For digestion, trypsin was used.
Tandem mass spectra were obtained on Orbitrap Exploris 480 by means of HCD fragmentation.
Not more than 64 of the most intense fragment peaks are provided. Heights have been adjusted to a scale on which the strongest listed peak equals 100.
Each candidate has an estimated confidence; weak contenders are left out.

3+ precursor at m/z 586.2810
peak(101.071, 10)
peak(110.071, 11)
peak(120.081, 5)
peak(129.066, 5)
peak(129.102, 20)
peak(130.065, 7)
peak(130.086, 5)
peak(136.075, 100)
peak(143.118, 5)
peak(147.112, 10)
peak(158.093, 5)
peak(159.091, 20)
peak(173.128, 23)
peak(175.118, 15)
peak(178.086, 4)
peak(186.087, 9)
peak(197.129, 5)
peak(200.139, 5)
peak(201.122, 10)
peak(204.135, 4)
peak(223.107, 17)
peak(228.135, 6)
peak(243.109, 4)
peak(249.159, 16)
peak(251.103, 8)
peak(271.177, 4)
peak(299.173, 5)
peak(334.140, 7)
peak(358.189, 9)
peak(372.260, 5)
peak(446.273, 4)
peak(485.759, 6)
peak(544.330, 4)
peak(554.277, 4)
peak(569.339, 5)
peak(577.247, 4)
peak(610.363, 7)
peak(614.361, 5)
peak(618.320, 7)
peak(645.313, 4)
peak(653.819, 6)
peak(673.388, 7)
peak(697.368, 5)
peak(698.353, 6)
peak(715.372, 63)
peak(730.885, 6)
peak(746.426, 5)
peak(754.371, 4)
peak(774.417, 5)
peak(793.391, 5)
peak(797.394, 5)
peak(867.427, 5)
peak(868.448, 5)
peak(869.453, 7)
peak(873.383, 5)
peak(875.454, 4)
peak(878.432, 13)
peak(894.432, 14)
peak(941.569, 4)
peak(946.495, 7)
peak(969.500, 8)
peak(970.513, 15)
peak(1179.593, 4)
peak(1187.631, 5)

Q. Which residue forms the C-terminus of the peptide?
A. K, that is, lysine.

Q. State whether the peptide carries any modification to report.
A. No, there is none to report.

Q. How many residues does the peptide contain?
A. It has 15 residues.

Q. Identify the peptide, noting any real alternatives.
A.
1. YSTVQNWYPGDKNGK - confident

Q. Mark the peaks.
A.
  136.075 immonium Y
  715.372 y7
  173.128 TV-CO internal
  129.102 y1-H2O
  159.091 immonium W
  223.107 a2
  878.432 y8
  101.071 immonium Q
  201.122 TV internal
  147.112 y1
  358.189 y7++
  251.103 b2
  334.140 b3-H2O
  618.320 y6
  228.135 VQ internal
  653.819 y11++
  698.353 y7-NH3
  200.139 VQ-CO internal
  697.368 y7-H2O
  130.086 y1-NH3
  797.394 y14++
  204.135 y2
  243.109 QN internal
  446.273 y4

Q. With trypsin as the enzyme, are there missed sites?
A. missed=1; after K12.

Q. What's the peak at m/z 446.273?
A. The peak at m/z 446.273 is the ion y4, which here means the last 4 residues (KNGK), charge 1+.

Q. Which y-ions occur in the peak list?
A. y1, y2, y4, y6, y7, y8, y11 and y14.